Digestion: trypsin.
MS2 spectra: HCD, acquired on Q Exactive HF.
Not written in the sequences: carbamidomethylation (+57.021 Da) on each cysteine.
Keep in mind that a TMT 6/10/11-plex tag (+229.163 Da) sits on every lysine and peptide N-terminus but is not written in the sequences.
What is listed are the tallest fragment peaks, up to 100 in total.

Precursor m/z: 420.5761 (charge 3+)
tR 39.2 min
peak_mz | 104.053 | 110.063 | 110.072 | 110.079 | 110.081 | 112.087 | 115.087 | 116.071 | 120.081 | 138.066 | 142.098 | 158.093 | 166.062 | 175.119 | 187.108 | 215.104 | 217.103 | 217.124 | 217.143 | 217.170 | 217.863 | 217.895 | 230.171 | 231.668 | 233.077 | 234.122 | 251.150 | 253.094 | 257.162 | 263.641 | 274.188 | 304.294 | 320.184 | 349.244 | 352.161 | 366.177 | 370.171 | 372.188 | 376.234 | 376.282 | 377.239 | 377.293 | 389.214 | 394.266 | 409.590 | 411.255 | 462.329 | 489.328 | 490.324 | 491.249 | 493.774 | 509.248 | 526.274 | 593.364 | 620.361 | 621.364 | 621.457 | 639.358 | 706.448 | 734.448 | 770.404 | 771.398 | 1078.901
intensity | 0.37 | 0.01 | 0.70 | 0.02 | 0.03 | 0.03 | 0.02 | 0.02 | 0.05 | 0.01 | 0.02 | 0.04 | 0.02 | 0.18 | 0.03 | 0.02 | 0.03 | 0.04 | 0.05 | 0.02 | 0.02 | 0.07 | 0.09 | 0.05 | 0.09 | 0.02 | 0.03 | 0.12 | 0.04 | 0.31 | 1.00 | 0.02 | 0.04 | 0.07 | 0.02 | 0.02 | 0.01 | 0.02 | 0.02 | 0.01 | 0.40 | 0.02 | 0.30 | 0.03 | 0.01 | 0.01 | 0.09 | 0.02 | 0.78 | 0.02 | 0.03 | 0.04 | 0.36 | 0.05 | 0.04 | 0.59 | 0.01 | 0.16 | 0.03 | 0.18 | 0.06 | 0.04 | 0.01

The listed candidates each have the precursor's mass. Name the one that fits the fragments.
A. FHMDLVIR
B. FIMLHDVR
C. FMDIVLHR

Choose B, FIMLHDVR. Matching b and y ions: 2 for A, 13 for B and 2 for C.

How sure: 99%
Fragment ions:
y1: 175.119
y2: 274.188
y3: 389.214
y4: 526.274
y4^2: 263.641
y5: 639.358
y5^2: 320.184
y6: 770.404
b1: 377.239
b2: 490.324
b3: 621.364
b4: 734.448
b6^2: 493.774
y1-NH3: 158.093
y2-NH3: 257.162
y3-NH3: 372.188
y4-NH3: 509.248
a1: 349.244
a2: 462.329
a3: 593.364
a4: 706.448
int DV-CO: 187.108
int DV: 215.104
int LH: 251.150
int HD: 253.094
int HDV: 352.161
int LHD: 366.177
immonium M: 104.053
immonium H: 110.072
immonium R-NH3: 112.087
immonium F: 120.081
cleaved tag: 230.171